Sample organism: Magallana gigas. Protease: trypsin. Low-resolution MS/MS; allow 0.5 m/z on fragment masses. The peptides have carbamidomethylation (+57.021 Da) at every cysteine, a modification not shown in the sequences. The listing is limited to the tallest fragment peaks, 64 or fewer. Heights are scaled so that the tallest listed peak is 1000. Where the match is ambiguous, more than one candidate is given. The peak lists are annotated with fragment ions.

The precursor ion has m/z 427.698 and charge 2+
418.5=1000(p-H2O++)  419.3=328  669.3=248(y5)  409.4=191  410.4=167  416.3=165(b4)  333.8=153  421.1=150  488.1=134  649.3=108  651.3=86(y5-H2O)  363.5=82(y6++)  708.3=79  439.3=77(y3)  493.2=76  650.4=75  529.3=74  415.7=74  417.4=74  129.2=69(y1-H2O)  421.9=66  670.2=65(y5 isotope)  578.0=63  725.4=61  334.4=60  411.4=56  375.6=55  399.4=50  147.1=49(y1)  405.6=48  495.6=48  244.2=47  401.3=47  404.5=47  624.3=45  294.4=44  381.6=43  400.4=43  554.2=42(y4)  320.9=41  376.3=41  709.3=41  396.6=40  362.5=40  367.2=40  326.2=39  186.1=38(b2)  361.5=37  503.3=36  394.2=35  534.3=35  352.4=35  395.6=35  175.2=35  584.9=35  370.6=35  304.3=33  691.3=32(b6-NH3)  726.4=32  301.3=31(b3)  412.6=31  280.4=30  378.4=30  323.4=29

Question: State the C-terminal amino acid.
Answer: Lysine (K)

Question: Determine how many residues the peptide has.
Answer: 7 amino acid residues.

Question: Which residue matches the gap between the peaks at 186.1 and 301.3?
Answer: The residue mass of aspartate (D) is 115.0, which matches the gap of 115.2.

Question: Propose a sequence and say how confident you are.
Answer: KGDDEYK, 90%

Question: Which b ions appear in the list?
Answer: b2, b3 and b4.